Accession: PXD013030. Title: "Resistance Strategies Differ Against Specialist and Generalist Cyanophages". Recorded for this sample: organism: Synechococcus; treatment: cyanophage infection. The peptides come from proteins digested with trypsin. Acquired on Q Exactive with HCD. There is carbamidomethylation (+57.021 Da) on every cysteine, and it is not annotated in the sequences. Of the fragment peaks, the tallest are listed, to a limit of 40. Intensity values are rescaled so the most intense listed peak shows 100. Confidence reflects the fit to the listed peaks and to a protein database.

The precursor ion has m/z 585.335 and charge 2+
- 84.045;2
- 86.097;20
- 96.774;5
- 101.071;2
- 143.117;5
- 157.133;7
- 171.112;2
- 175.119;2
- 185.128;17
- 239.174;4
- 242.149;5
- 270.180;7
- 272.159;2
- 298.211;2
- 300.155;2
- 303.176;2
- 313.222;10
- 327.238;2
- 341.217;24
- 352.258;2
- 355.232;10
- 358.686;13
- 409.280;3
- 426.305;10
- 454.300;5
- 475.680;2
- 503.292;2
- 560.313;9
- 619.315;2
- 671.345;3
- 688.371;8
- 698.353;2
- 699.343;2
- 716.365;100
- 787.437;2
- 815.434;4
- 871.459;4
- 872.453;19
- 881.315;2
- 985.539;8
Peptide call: IALGVPTQSAGR (prob. 99%)
Molecular formula: C50H88N16O16; Calculated mass: 1168.6564 Da; Share of listed intensity explained: 82%; Cleavages seen: 7 of 11; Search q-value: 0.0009; Precursor neutral mass: 1168.655 Da
Interpreted peaks:
* 84.045 = Imm-Q-NH3
* 86.097 = Imm-L/I
* 101.071 = Imm-Q
* 143.117 = internal LG-CO
* 157.133 = a2
* 171.112 = internal LG
* 175.119 = y1
* 185.128 = b2
* 242.149 = internal ALG
* 270.180 = internal LGV
* 298.211 = b3
* 303.176 = y3
* 327.238 = a4
* 341.217 = internal ALGV
* 355.232 = b4
* 358.686 = y7++
* 426.305 = a5
* 454.300 = b5
* 619.315 = y6
* 698.353 = y7-H2O
* 699.343 = y7-NH3
* 716.365 = y7
* 815.434 = y8
* 872.453 = y9
* 985.539 = y10